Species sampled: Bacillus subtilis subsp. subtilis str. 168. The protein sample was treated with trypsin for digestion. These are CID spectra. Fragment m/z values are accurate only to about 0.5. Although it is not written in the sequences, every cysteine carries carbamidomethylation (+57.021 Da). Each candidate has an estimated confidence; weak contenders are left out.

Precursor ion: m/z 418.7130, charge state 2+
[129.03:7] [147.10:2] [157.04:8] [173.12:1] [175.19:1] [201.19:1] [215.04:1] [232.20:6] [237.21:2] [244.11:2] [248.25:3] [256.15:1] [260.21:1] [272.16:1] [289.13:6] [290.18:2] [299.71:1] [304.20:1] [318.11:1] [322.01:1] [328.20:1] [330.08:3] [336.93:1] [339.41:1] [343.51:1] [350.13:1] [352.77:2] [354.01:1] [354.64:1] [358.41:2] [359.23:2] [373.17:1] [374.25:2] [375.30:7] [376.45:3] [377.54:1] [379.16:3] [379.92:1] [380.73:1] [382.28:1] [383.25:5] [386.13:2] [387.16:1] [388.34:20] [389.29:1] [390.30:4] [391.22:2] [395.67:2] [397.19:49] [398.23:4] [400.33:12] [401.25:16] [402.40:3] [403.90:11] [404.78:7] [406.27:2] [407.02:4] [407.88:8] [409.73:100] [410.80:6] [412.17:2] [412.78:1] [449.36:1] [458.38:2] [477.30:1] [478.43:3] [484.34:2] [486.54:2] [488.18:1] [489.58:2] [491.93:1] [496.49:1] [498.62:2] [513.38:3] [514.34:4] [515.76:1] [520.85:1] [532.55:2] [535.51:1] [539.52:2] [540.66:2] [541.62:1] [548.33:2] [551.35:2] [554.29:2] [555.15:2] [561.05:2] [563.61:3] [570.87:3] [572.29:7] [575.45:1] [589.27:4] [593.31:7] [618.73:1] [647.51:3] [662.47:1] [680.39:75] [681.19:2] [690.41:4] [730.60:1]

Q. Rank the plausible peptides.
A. [Carbamyl]-ISDVMTK
Estimated confidence: probable, 85%
Close rivals: something unlisted (unlikely, 15%)

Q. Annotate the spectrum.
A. 409.73 (prec-18^2); 680.39 (y6); 157.04 (b1); 593.31 (y5); 690.41 (b6); 589.27 (b5); 379.16 (y3); 248.25 (y2); 244.11 (b2); 359.23 (b3); 458.38 (b4); 681.19 (y6 M+1)